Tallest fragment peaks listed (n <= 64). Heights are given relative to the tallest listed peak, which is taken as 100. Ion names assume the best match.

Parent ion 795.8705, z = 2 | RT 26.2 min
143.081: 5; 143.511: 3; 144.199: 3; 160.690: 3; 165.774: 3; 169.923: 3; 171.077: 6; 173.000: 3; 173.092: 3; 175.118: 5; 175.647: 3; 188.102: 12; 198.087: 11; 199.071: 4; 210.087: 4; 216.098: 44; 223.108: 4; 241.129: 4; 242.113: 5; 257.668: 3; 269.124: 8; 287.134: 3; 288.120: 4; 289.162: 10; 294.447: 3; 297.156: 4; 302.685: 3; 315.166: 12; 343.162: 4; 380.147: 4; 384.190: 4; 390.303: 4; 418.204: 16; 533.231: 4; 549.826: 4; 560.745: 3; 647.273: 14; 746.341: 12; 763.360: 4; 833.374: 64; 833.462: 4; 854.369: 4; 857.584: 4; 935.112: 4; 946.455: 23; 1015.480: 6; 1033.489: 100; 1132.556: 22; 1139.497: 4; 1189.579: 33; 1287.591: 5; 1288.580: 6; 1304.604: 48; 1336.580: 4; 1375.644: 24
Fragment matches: 175.118 = y1 +R, 289.162 = y2 +N, 418.204 = y3 +E, 533.231 = y4 +D, 647.273 = y5 +N, 746.341 = y6 +V, 833.374 = y7 +S, 946.455 = y8 +I, 1033.489 = y9 +S, 1132.556 = y10 +V, 1189.579 = y11 +G, 1304.604 = y12 +D, 1375.644 = y13 +A, 216.098 = b2 +NT, 287.134 = b3 +A, 1015.480 = y9-H2O, 198.087 = b2-H2O, 199.071 = b2-NH3, 269.124 = b3-H2O, 188.102 = a2, 173.092 = TA internal, 288.120 = TAD internal, 343.162 = ADGV internal
Candidates:
1. NTADGVSISVNDENR (99%)
PTMs: none
Molecular formula: C62H103N21O28
Monoisotopic mass: 1589.7281 Da
Intensity explained: 79%
Backbone bonds with an ion: 13 of 14
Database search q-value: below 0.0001
Protein's organism: Flavobacterium johnsoniae
Residues the ladder does not order: N1-T2

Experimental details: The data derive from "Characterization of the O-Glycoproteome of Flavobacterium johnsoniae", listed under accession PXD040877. Species sampled: Flavobacterium johnsoniae UW101. Experimental condition: strain: UW101; extract: SDS-PAGE gel bands, trypsin digest. Proteolysis was carried out with trypsin. Instrument for these spectra: Orbitrap Fusion Lumos.